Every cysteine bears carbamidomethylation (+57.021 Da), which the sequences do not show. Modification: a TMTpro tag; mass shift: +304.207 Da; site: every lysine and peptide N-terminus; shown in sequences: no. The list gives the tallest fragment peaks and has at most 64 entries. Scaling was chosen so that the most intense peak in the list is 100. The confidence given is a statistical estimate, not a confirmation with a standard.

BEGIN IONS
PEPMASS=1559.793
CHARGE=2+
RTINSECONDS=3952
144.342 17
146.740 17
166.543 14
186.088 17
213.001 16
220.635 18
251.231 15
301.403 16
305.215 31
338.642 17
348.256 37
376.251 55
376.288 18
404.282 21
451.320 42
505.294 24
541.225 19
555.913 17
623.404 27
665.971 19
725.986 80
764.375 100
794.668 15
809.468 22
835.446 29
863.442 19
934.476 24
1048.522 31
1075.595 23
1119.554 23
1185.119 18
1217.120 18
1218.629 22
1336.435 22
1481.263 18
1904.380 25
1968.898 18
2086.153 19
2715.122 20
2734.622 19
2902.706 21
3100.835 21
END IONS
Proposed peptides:
* AEGSDVANAVLDGADCIM[Oxidation]LSGETAK - 90%
Mods: oxidation on M18
Elemental formula: C117[13C]14H218N30[15N]4O48S2
Monoisotopic mass: 3117.5455 Da
Precursor neutral mass: 3117.571 Da
Order taken from the database: G3-D5, L11-S20, G21-E22, T23-A24
Ion assignments:
b5 764.375
b1 376.251
y1 451.320
a1 348.256
b8 1048.522
cleaved tag 305.215
a6 835.446
y3 623.404
b2 505.294
b7 934.476
b9 1119.554
y5 809.468
b10 1218.629
b6 863.442
int AN 186.088

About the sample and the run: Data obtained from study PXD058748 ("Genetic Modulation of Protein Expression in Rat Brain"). Sample species: Rattus norvegicus. Sample conditions: material: whole brain. Digest: trypsin. Instrument: Orbitrap Fusion, HCD.